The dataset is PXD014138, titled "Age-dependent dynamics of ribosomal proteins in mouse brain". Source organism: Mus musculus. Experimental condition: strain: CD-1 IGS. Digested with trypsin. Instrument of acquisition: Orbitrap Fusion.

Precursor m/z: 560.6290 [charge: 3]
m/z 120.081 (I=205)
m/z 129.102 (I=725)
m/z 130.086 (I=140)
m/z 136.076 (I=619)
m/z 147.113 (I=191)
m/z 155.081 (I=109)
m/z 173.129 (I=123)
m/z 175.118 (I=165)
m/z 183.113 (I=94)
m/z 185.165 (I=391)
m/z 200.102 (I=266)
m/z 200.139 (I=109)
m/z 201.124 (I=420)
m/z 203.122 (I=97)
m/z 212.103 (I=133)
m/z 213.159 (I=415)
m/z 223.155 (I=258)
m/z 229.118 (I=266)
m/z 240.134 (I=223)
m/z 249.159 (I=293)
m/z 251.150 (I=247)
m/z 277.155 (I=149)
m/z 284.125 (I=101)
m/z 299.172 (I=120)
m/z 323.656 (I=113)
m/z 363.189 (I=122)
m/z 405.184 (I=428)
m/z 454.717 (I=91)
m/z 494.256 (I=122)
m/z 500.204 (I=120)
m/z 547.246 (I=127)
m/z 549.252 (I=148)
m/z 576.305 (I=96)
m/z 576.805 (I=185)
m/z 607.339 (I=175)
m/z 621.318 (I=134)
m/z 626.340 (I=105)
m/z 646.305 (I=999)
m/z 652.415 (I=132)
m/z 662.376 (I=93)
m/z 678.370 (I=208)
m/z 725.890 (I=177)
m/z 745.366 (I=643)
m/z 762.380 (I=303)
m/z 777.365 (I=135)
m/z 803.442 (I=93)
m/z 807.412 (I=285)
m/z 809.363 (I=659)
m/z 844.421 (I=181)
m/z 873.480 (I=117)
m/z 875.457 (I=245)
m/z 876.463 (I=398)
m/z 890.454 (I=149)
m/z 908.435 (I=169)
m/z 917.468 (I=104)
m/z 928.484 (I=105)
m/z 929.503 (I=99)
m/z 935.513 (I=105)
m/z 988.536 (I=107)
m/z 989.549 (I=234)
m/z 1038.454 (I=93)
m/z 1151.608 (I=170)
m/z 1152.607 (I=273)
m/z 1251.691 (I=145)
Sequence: HLGWLAEKVPGESEK, 99%
PTMs: none
Mass error: -1.6 ppm
Bonds covered: 10 of 14
Source protein: Beta-1-syntrophin (Sntb1, Q99L88)
Protein positions: 324-338
Residues whose order the peaks leave open: H1-L2, G3-W4, G11-E12, S13-E14
Annotation:
mz,ion
147.113,y1+
363.189,y3+
549.252,y5+
646.305,y6+
323.656,y6++
745.366,y7+
873.480,y8+
251.150,b2+
494.256,b4+
607.339,b5+
678.370,b6+
807.412,b7+
935.513,b8+
129.102,y1-H2O+
130.086,y1-NH3+
223.155,a2+
284.125,internal PGE